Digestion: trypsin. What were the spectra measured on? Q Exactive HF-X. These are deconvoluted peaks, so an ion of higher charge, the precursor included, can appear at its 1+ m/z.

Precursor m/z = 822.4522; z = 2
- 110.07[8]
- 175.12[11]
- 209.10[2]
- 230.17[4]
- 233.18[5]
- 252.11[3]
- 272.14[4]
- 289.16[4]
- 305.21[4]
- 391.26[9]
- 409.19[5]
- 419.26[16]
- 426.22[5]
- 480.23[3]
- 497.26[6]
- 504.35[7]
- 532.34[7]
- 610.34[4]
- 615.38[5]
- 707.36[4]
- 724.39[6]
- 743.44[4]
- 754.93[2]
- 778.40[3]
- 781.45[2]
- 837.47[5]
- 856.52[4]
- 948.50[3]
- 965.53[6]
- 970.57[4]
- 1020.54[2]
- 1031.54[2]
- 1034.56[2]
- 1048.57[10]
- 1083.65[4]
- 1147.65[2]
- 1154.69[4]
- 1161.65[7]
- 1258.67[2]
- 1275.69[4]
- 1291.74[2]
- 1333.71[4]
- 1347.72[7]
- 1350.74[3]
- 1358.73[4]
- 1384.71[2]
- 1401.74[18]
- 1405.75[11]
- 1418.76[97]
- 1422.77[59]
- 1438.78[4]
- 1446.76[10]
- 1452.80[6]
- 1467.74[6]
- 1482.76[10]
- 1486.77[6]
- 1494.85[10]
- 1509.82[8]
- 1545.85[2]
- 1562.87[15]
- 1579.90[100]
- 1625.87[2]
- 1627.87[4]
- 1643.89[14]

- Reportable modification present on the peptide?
  Yes, it bears a TMTpro tag on the N-terminus and oxidation on M3.

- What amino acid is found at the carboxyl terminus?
  R (arginine).

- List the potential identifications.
  (+304.21)-NLM(+15.99)QLNLAHNR
Estimated confidence: 99%

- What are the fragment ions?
  110.07 (imm(H)) | 175.12 (y1) | 272.14 (y2-NH3) | 289.16 (y2) | 305.21 (tag ion) | 391.26 (a1) | 409.19 (y3-NH3) | 419.26 (b1) | 426.22 (y3) | 480.23 (y4-NH3) | 497.26 (y4) | 504.35 (a2) | 532.34 (b2) | 610.34 (y5) | 615.38 (b3-CH4SO) | 707.36 (y6-NH3) | 724.39 (y6) | 743.44 (b4-CH4SO) | 837.47 (y7) | 856.52 (b5-CH4SO) | 948.50 (y8-NH3) | 965.53 (y8) | 970.57 (b6-CH4SO) | 1034.56 (b6) | 1048.57 (y9-CH4SO) | 1083.65 (b7-CH4SO) | 1147.65 (b7) | 1154.69 (b8-CH4SO) | 1161.65 (y10-CH4SO) | 1291.74 (b9-CH4SO) | 1643.89 (prec)

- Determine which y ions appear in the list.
  y1, y2, y3, y4, y5, y6, y7 and y8.

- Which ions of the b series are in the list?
  b1, b2, b6 and b7.